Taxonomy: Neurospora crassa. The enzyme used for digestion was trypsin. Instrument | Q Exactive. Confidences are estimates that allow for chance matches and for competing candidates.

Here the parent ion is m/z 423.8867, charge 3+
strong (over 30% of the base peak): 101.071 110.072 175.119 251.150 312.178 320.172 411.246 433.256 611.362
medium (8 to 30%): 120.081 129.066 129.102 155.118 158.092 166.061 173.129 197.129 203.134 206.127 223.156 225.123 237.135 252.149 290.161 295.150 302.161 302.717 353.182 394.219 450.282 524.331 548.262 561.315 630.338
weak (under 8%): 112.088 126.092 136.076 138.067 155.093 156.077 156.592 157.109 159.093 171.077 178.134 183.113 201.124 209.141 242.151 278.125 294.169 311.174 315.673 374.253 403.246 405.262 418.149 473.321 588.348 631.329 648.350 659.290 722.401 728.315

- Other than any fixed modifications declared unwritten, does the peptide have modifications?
  Yes. On the peptide: phosphorylation on S3.

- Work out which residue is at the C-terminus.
  Arginine, i.e. R.

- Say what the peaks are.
  101.071 imm(Q); 110.072 imm(H); 112.088 imm(R-NH3); 156.592 y2++; 157.109 y1-H2O+; 158.092 y1-NH3+; 173.129 internal-SI-CO; 175.119 y1+; 183.113 internal-SI-H2O; 201.124 internal-SI; 206.127 y3++; 209.141 internal-VH-CO; 223.156 a2+; 237.135 internal-VH; 242.151 internal-LQ; 251.150 b2+; 294.169 y2-H2O+; 295.150 y2-NH3+; 312.178 y2+; 320.172 b3-H3PO4+; 394.219 y3-NH3+; 411.246 y3+; 418.149 b3+; 433.256 b4-H3PO4+; 524.331 y4+; 561.315 b5-H3PO4+; 611.362 y5+; 648.350 b6-H3PO4+; 659.290 b5+; 722.401 y6-NH3+; 728.315 b6-H2O+

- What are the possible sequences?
  HLS[+79.9663]LQSIVHR
Chance of being right: 99%

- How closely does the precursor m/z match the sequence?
  By calculation the m/z is 423.8870, which means an error of -0.6 ppm.

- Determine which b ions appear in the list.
  b2, b3 and b5.